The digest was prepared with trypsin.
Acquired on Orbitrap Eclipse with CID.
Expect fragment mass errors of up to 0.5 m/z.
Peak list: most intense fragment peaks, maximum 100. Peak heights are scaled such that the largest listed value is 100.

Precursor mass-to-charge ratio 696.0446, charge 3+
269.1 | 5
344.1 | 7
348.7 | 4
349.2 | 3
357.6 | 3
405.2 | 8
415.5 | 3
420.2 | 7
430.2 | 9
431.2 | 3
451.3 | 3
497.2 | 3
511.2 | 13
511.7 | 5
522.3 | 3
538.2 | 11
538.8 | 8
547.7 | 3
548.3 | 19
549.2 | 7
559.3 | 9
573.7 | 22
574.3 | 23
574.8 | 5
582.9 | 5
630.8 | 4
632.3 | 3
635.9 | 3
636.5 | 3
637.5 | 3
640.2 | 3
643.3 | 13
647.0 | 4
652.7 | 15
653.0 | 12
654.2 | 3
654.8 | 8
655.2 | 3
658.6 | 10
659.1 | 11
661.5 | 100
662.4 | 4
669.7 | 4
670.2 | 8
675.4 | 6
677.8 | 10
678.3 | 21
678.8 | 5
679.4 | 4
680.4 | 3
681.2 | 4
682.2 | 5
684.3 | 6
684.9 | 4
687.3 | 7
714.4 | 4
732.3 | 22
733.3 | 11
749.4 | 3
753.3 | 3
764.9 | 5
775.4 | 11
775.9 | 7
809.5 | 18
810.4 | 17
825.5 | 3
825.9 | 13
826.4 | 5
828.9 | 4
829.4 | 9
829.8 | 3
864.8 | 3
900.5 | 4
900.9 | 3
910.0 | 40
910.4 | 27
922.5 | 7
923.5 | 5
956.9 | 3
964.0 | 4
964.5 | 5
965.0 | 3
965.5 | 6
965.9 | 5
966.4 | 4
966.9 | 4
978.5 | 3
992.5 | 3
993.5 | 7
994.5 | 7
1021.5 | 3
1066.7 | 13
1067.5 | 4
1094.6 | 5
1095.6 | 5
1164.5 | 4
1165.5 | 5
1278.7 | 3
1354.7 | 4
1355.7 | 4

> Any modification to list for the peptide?
Yes, this peptide has a TMTpro tag on the N-terminus.

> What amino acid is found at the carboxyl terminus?
Arginine, symbol R.

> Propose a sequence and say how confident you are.
(tmtpro)-DQPSPYTAIIHEAALR
Match probability: 99%
Next best: none

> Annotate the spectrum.
y7(2+) (405.2), b1 (420.2), y4 (430.2), y4 M+1 (431.2), y10-H2O(2+) (538.8), b2 (548.3), b2 M+1 (549.2), y5 (559.3), b8-H2O(2+) (573.7), y12(2+) (677.8), b4-H2O (714.4), b4 (732.3), b4 M+1 (733.3), y7 (809.5), b12(2+) (828.9), b5 (829.4), y8 (922.5), y8 M+1 (923.5), b6 (992.5), y9 (993.5), y10 (1094.6), b8 (1164.5), y12 (1354.7)

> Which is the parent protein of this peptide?
Putative DNA-binding protein (KY5_5009c, A0A291QET7), residues 183 to 198.

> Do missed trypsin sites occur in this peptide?
It has none.

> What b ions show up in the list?
b1, b2, b4, b5, b6, b8 and b12.

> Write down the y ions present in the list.
y4, y5, y7, y8, y9, y10 and y12.